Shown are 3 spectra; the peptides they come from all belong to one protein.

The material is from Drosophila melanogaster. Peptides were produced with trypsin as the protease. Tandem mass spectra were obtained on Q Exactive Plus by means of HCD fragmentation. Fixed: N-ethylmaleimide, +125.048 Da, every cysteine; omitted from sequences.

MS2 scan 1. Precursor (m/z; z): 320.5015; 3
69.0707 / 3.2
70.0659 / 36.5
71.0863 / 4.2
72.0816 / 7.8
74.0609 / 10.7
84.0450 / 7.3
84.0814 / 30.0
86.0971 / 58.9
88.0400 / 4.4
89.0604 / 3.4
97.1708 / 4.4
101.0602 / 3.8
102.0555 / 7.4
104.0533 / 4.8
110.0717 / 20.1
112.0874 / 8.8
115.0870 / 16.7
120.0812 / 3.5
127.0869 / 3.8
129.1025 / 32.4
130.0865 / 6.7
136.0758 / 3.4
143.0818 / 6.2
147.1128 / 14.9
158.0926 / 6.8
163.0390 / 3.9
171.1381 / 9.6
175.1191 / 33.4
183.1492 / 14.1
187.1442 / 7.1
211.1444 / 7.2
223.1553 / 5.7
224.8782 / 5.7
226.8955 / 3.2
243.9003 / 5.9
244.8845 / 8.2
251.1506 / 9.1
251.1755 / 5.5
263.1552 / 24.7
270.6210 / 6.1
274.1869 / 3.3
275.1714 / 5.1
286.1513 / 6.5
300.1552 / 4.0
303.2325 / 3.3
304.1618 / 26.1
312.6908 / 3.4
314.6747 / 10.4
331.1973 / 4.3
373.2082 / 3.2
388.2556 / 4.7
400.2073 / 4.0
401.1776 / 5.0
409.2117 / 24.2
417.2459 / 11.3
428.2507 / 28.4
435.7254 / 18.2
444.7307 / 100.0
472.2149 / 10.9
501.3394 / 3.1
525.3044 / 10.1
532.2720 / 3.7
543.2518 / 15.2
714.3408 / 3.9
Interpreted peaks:
y1+ +R: 175.1191
y2+ +E: 304.1618
y3+ +L: 417.2459
y4+ +D: 532.2720
y6++ +RE: 409.2117
y7++ +A: 444.7307
b2+ +AA: 143.0818
b5+ +RED: 543.2518
y1-NH3+: 158.0926
y2-H2O+: 286.1513
y6-H2O++: 400.2073
y7-H2O++: 435.7254
a2+: 115.0870
internal RED: 401.1776
internal ARED: 472.2149
imm E-H2O: 84.0450
imm L/I: 86.0971
imm D: 88.0400
imm E: 102.0555
imm R-NH3: 112.0874
Suggested sequence: AAREDLER - 0.99

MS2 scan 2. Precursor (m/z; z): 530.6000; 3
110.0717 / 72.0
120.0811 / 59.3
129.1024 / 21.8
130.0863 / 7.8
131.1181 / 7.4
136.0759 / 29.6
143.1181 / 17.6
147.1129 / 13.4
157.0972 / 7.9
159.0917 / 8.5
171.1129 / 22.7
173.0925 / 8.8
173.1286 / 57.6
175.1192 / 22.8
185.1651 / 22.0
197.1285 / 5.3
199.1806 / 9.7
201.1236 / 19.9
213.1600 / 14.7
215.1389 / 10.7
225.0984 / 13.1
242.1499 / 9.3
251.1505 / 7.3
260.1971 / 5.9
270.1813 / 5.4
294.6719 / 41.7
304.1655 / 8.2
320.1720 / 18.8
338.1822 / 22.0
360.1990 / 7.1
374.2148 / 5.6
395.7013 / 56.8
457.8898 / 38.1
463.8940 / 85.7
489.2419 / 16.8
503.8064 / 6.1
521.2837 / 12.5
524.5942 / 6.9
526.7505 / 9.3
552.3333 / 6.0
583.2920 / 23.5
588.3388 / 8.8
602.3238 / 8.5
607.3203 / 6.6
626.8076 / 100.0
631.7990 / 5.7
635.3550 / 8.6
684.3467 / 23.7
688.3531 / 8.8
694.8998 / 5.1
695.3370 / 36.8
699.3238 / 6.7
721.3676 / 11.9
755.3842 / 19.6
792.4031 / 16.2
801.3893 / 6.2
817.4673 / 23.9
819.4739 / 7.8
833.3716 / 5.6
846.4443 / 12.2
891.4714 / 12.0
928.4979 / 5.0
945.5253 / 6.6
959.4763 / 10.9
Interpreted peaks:
y1+ +R: 175.1192
y4+ +WAR: 588.3388
y4++: 294.6719
y6++ +SD: 395.7013
y8++ +FD: 526.7505
y9++ +I: 583.2920
y10++ +S: 626.8076
y11++ +H: 695.3370
y11+++: 463.8940
b2+ +SL: 201.1236
b3+ +H: 338.1822
b3-H2O+: 320.1720
a2+: 173.1286
p-H2O+++: 524.5942
internal HS: 225.0984
internal LH: 251.1505
imm H: 110.0717
imm F: 120.0811
imm W: 159.0917
Suggested sequence: SLHSIFDSDWARR - 0.99

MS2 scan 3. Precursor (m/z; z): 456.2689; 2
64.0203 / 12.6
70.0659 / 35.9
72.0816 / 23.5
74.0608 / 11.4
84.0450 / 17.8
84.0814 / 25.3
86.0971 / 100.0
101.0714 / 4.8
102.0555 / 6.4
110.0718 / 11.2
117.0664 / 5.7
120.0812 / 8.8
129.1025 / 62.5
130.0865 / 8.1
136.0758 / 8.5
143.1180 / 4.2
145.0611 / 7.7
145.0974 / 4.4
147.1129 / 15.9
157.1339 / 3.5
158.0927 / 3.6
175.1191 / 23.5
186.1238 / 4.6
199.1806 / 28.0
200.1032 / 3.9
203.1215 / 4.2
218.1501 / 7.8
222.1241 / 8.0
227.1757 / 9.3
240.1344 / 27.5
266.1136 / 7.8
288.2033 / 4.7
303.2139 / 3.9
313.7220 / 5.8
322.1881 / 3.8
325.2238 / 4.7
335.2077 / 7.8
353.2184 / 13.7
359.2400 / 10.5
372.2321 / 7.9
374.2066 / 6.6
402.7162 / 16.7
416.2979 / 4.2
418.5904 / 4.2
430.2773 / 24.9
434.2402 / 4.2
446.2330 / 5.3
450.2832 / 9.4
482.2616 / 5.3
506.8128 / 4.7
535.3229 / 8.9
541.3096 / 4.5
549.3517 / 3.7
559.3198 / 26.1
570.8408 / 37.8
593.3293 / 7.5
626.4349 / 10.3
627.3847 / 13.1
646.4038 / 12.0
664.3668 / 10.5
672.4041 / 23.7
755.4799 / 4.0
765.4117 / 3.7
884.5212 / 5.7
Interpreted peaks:
y1+ +R: 175.1191
y2+ +I: 288.2033
y3+ +A: 359.2400
y4+ +A: 430.2773
y5+ +E: 559.3198
y6+ +L: 672.4041
b2+ +[Gln->pyro-Glu]-QK: 240.1344
b3+ +L: 353.2184
b4+ +E: 482.2616
y1-NH3+: 158.0927
y5-H2O+: 541.3096
b2-H2O+: 222.1241
b3-H2O+: 335.2077
a1+: 84.0450
a3+: 325.2238
imm K-NH3: 84.0814
imm L/I: 86.0971
imm Q: 101.0714
imm E: 102.0555
Suggested sequence: [Gln->pyro-Glu]-QKLEAAIR - 0.99

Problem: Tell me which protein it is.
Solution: HEAT repeat-containing protein 5A (Heatr5, A0A0B4KGF6).